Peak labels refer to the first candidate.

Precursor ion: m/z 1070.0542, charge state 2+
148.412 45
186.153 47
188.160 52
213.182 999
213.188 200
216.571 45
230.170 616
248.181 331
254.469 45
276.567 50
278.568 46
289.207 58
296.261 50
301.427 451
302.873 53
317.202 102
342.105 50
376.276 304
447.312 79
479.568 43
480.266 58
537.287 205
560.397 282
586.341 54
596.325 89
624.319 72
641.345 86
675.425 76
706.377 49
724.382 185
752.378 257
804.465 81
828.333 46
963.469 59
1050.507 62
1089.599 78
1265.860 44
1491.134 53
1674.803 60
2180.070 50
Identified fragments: 376.276 [y1], 447.312 [y2], 560.397 [y3], 675.425 [y4], 804.465 [y5], 1089.599 [y8], 317.202 [b1], 480.266 [b2], 537.287 [b3], 624.319 [b4], 752.378 [b5], 963.469 [b7], 1050.507 [b8], 289.207 [a1], 596.325 [a4], 724.382 [a5], 230.170 [cleaved tag]
Matches:
  [TMT6plex]-SYGSQPNSPTSEDLAK[TMT6plex] (0.99)
Chemical formula: C86[13C]8H149N21[15N]2O33
Theoretical neutral mass: 2138.0897 Da
Precursor error: +1.9 ppm
Matched intensity: 47%
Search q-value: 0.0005
Observed mass: 2138.094 Da

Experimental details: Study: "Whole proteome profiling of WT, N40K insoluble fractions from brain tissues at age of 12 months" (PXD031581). Organism of origin: Mus musculus. Experimental condition: run type: fraction series; material: hippocampus; time: 12 months of age; extract: RIPA-insoluble fraction (8 M urea, 2% SDS); tmt mix: wild type and N40K transgenic; fraction: 32. The digest was prepared with trypsin. Measured on Q Exactive HF (HCD).